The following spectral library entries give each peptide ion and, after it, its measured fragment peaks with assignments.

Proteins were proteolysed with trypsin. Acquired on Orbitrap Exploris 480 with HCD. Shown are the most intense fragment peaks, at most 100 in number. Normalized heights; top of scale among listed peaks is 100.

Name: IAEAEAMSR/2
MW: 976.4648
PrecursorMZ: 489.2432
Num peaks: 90
102.055 8 imm. E
104.054 1 imm. M
110.072 3
112.088 2 imm. R-NH3
120.081 1
129.103 12
130.087 1
136.076 2
147.114 3
155.083 3
157.099 2
157.134 54 a2
167.082 1
173.092 6 AE-CO internal
173.130 2
175.121 8 y1
183.077 4 AE-H2O internal
183.150 7
185.108 1
185.129 50 b2
185.162 1
186.088 2
201.088 14 AE internal
211.144 5
215.141 2
231.098 2
232.143 1
239.115 1
241.083 2
245.126 2 y2-NH3
246.157 2
254.152 2
262.153 8 y2
272.125 5 AEA internal
276.169 1
286.179 1 a3
294.186 1
306.186 7
312.120 3 EAE-H2O internal
314.173 10 b3
318.178 1
319.182 2
330.133 1 EAE internal
332.661 1 y6^2
333.189 3
361.194 2
362.728 2
376.167 1 y3-NH3
383.158 3
385.210 3 b4
391.234 1
392.238 3
393.194 9 y3
401.169 2 AEAE internal
404.226 1
411.256 10
432.259 3
454.255 3
464.231 27 y4
464.311 2
471.278 1
472.266 2
480.223 1
532.285 3
533.305 6
575.264 4 y5-H2O
576.261 1
593.153 2
593.274 29 y5
611.366 21
613.349 2
646.299 2 y6-H2O
647.293 2
661.371 1
663.330 6
664.312 57 y6
701.358 1
718.386 4
724.458 1
774.367 1
775.344 14 y7-H2O
792.372 11
793.162 2
793.355 100 y7
821.502 8
828.365 1
846.374 2
847.390 2
864.220 1
864.392 76 y8
ID confidence: confident

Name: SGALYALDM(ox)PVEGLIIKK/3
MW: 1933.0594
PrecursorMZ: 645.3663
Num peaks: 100
117.067 11 a2
120.082 26
123.141 6
129.103 50 y1-H2O
132.077 10
136.077 25 imm. Y
143.118 6
145.062 47 b2
147.114 17 y1
157.135 20
169.135 14
171.078 24
175.121 21
185.130 9
187.145 6
196.147 7
197.130 15
199.181 63
201.125 7
207.113 9
214.157 18
215.140 8
216.099 100 b3
227.177 27
233.166 23
235.109 20
242.150 6 GAL internal
243.110 24
249.161 9
261.162 26
263.072 14
275.207 10 y2
300.157 13 ALD internal
301.190 20 a4
316.164 6
329.185 26 b4
334.144 8
339.170 9
341.220 8
348.197 7 ALY internal
356.195 11
379.166 6
388.292 14 y3
447.193 10 ALDM(ox) internal
463.220 8 YALD internal
469.280 20
494.242 19
498.828 14 y9^2
514.761 8
528.251 6
532.291 8
540.345 9 y10-CH4SO^2
565.333 8
572.346 12 y10^2
572.842 13 y10^2 M+1
582.367 9
595.287 53
597.863 11 y11-CH4SO^2
598.356 12
609.370 7
620.390 10
628.335 9
629.862 17 y11^2
631.349 12
637.330 10
640.014 9
654.415 7
671.490 11 y6
686.402 21 y12^2
689.925 23 y13-CH4SO^2
708.373 87
717.378 10
721.920 27 y13^2
722.427 34 y13^2 M+1
735.417 10
744.430 19
750.070 7
771.459 20 y14-CH4SO^2
800.529 30 y7
803.457 39 y14^2
812.375 7
821.456 47
834.443 10
845.472 15
860.489 12
932.510 60
949.500 29
975.550 8
996.655 88 y9
998.642 8
1031.578 48
1050.525 18
1062.021 12
1063.560 87
1143.696 12 y10
1176.629 9
1194.715 10 y11-CH4SO
1258.716 13 y11
1259.704 10
1371.818 8 y12
ID confidence: confident

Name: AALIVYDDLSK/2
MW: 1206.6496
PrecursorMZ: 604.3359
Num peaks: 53
105.837 1
115.087 9 a2
129.103 3 y1-H2O
136.076 2 imm. Y
143.082 16 b2
147.114 2 y1
157.135 2 AL-CO internal
185.130 2 AL internal
185.165 4 IV-CO internal
199.182 20 LI-CO internal
211.145 12
213.161 4 IV internal
216.136 2 y2-H2O
227.176 10 LI internal
228.176 1
234.146 9 y2
242.151 3
256.167 56 b3
263.141 2 VY internal
298.215 2 ALI internal
326.246 1 LIV internal
327.243 1
328.188 2
341.256 9 a4
344.146 2 DDL internal
347.230 7 y3
355.236 4
369.251 12 b4
394.127 9 YDD internal
397.283 2 ALIV internal
440.324 1 a5
443.216 1
462.258 9 y4
468.322 2 b5
479.215 2
493.197 7 VYDD internal
507.211 4 YDDL internal
533.309 1
562.212 1
576.235 1
577.287 13 y5
594.242 2
606.280 6
675.299 1
693.315 2
719.365 2
722.338 1 y6-H2O
740.349 56 y6
821.409 3 y7-H2O
839.419 100 y7
952.504 43 y8
1065.597 9 y9
1066.582 4
ID confidence: confident

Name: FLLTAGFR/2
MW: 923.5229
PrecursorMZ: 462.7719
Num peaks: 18
120.081 52 imm. F
120.144 4
130.557 4
175.120 4 y1
186.481 4
194.932 4
197.130 4
201.166 5
233.167 56 a2
261.162 28 b2
306.997 5
450.251 16 y4
551.299 43 y5
600.502 4
646.363 6
664.381 100 y6
777.467 12 y7
886.296 5
ID confidence: confident